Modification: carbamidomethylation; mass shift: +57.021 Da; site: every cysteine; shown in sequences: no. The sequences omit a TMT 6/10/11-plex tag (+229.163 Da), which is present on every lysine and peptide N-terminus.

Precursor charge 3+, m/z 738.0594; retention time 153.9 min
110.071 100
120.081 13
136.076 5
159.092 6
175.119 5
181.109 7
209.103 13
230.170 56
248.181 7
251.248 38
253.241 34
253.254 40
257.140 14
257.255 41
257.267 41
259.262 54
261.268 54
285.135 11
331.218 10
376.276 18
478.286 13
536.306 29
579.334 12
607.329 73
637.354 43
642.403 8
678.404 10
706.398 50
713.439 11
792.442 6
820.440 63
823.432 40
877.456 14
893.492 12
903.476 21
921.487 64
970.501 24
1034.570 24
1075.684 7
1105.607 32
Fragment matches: imm. H (110.071); b3 (607.329); b6 (921.487); b5 (820.440); whole tag (230.170); b4 (706.398); y3 (637.354); y4 (823.432); b8 (1105.607); y2 (536.306); b7 (1034.570); y5 (970.501); b6-H2O (903.476); y1 (376.276); internal HF-CO (257.140); b2 (478.286); imm. F (120.081); internal AH (209.103); a3 (579.334); a6 (893.492); internal HF (285.135); b1 (331.218); a4 (678.404); internal AH-CO (181.109); imm. W (159.092); a5 (792.442)
Potential peptides:
1) TFEVNTLAHFWTCK: 99%
Calculated mass: 2211.1552 Da
Matched intensity: 68%
Bonds covered: 13 of 13
From protein: All-trans-retinol dehydrogenase (NAD+) (MGAL_10B071857, A0A8B6CKL4)
Residues: 146-159
Order not fixed by the main ion series: none

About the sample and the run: Source species: Mytilus galloprovincialis. Recorded for this sample: material: oocytes; multiplexed conditions: seawater control, DMSO 1.5 M, ethylene glycol 1.5 M, each cryoprotectant with flash freezing or monitored slow freezing; fraction: 8. Protease for the digest: trypsin. Mass spectrometer: LTQ Orbitrap Elite.